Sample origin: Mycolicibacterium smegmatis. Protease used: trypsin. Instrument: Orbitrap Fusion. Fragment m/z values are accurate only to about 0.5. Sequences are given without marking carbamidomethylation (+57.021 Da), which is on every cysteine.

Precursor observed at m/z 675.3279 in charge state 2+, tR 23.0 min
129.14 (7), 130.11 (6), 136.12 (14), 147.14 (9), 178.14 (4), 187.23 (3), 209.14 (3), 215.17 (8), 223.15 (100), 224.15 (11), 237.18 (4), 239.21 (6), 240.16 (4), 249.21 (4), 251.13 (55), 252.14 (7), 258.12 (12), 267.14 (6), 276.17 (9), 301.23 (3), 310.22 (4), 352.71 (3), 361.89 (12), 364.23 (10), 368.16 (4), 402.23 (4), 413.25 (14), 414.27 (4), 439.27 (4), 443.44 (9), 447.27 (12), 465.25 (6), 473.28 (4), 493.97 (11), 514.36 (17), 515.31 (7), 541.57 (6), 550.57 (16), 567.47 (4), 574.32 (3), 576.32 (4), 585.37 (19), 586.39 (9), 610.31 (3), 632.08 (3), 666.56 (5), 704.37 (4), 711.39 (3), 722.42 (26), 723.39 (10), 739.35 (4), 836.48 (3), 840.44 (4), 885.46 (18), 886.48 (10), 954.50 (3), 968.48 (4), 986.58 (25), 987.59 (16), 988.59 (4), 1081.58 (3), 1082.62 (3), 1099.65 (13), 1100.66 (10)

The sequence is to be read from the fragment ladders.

The precursor ion (m/z 675.3279, charge 2+) has a neutral mass of 1348.641 Da.

y series, read from the C-terminus, beginning at water plus a proton (19.018):
y1 147.14: +128.12 = K/Q
y2 276.17: +129.03 = E
y3 413.25: +137.08 = H
y4 514.36: +101.11 = T
y5 585.37: +71.01 = A
y6 722.42: +137.05 = H
y7 885.46: +163.04 = Y
y8 986.58: +101.12 = T
y9 1099.65: +113.07 = L/I
The last y ion falls 250.00 short of MH+, which corresponds to possibly H + L/I, or S + Y (order not shown)

Take a proton (1.007) as the start and read the b series from the N-terminus:
b2 251.13: +250.12 = possibly H + L/I, or S + Y (order not shown)
b3 364.23: +113.10 = L/I
b4 465.25: +101.02 = T
b(n) 836.48: +371.23 = residues left unassigned

The steps fix [gap 250.12]LTYHATHE(K/Q), where a mass stands for residues that they leave open. Each L may be isoleucine.

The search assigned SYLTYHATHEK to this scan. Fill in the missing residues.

The gap of 250.12 is SY, calculated 250.095.
Whole peptide: calculated 1348.641 Da, measured 1348.641.

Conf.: confident
Ions assigned: a2 = 223.15, b2 = 251.13, y6 = 722.42, y8 = 986.58, y5 = 585.37, y7 = 885.46, y4 = 514.36, y8 isotope = 987.59, y9++ = 550.57, y3 = 413.25, Imm-Y = 136.12, y9 = 1099.65, b4-H2O = 447.27, y2-H2O = 258.12, y6++ = 361.89, y8++ = 493.97, y6 isotope = 723.39, y7 isotope = 886.48, b3 = 364.23, y9 isotope = 1100.66, y7++ = 443.44, y2 = 276.17, y5 isotope = 586.39, y1 = 147.14, y1-H2O = 129.14, y4 isotope = 515.31, b4 = 465.25, parent-H2O++ = 666.56, y6-H2O = 704.37, y8-H2O = 968.48, y3 isotope = 414.27, b7 = 836.48, b5-H2O = 610.31, y9-NH3 = 1082.62, y9-H2O = 1081.58